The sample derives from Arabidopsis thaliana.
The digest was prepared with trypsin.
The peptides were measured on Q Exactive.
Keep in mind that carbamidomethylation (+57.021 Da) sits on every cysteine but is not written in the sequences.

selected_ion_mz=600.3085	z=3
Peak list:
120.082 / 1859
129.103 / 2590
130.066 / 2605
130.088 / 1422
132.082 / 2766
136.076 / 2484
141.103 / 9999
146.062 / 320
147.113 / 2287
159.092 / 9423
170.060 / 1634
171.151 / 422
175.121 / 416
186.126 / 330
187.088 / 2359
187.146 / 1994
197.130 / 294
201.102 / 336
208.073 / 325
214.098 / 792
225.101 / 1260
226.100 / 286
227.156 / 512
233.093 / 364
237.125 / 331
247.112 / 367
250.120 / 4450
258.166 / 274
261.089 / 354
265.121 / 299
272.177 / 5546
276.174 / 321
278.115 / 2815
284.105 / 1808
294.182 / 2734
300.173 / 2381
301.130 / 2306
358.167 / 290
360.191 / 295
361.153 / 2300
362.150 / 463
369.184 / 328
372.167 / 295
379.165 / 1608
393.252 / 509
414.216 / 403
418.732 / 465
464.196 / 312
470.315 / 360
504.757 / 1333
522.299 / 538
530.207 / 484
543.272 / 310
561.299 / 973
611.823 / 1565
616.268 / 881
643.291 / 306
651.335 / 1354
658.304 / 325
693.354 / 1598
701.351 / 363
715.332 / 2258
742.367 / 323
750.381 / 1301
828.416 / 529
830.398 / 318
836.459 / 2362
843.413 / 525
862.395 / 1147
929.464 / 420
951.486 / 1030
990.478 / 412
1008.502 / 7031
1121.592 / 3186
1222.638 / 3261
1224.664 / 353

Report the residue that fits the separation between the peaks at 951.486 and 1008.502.
Subtraction gives 57.016, which matches the residue mass of glycine (G) (57.021).

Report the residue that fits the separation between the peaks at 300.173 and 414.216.
The spacing comes out at 114.043. That corresponds to asparagine (N), residue mass 114.043.

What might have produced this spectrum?
* IWNYTLGDGKEEVFK, very strong

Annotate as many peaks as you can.
- y1, 147.113
- y2, 294.182
- y3, 393.252
- y3²⁺, 197.130
- y4, 522.299
- y5, 651.335
- y7, 836.459
- y7²⁺, 418.732
- y8, 951.486
- y9, 1008.502
- y9²⁺, 504.757
- y10, 1121.592
- y10²⁺, 561.299
- y11, 1222.638
- y11²⁺, 611.823
- y12²⁺, 693.354
- y13²⁺, 750.381
- y14²⁺, 843.413
- b2, 300.173
- b3, 414.216
- y1-H2O, 129.103
- y1-NH3, 130.088
- y2-H2O, 276.174
- a2, 272.177
- internal-GK, 186.126
- internal-YT-CO, 237.125
- internal-NY-CO, 250.120
- internal-YT, 265.121
- internal-NY, 278.115
- internal-WN, 301.130
- internal-NYT-H2O, 361.153
- internal-NYT, 379.165
- internal-WNY, 464.196
- immonium F, 120.082
- immonium Y, 136.076
- immonium W, 159.092

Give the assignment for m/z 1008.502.
m/z 1008.502 is assigned as y9, that is, the last 9 residues (GDGKEEVFK), charge 1+.

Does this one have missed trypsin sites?
The enzyme failed to cut after K10, giving a count of 1.

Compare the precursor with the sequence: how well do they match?
Calculation gives m/z 600.3052, hence an error of +5.5 ppm.

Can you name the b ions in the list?
b2 and b3.